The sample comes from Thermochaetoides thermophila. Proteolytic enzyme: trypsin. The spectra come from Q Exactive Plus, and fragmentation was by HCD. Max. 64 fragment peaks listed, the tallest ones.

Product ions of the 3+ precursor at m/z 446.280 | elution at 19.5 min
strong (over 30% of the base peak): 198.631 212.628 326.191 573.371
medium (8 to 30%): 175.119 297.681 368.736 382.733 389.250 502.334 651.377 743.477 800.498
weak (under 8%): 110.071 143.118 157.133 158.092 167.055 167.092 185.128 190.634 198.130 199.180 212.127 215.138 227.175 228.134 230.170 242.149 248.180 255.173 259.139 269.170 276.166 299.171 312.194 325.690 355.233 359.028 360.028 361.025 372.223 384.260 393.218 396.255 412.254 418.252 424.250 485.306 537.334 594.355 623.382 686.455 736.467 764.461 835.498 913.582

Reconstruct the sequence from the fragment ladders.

A precursor at m/z 446.280 with charge 3+ means a neutral mass of 1335.818 Da.

With water plus a proton (19.018) as the starting point, the y ladder from the C-terminus reads:
y1 175.119: +156.101 = R
y2 276.166: +101.047 = T
y3 389.250: +113.084 = L/I
y4 502.334: +113.084 = L/I
y5 573.371: +71.037 = A
y6 686.455: +113.084 = L/I
y7 743.477: +57.022 = G
y8 800.498: +57.021 = G
y9 913.582: +113.084 = L/I
Subtracting the last y ion from MH+: 423.24 = H(+57.02) with the terminal +229.16

From a start of one proton (1.007), the b ions read from the N-terminal end:
b1 424.250: +423.243 = H(+57.02) with the terminal +229.16
b2 537.334: +113.084 = L/I
b3 594.355: +57.021 = G
b4 651.377: +57.022 = G
b5 764.461: +113.084 = L/I
b6 835.498: +71.037 = A

Matched peptide: (+229.16)-H(+57.02)LGGLAIITR. Calculated mass: 1335.819 Da. Caveat: nothing in these steps tells L from I.

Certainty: probable, 90%
Labelled peaks:
212.628 b_1++
326.191 b_4++
573.371 y_5
651.377 b_4
389.250 y_3
502.334 y_4
800.498 y_8
297.681 b_3++
175.119 y_1
743.477 y_7
382.733 b_5++
259.139 y_2-NH3
913.582 y_9
276.166 y_2
424.250 b_1
764.461 b_5
835.498 b_6
418.252 b_6++
269.170 b_2++
594.355 b_3
157.133 int(LA-CO)
537.334 b_2
686.455 y_6
736.467 a_5
230.170 tag ion
372.223 y_3-NH3
299.171 int(GGLA)
185.128 int(LA)
158.092 y_1-NH3
623.382 a_4
396.255 a_1
215.138 int(IT)
242.149 int(GLA)
199.180 int(II-CO)
228.134 int(LGG)
227.175 int(II)
485.306 y_4-NH3
355.233 int(GLAI)
110.071 immonium H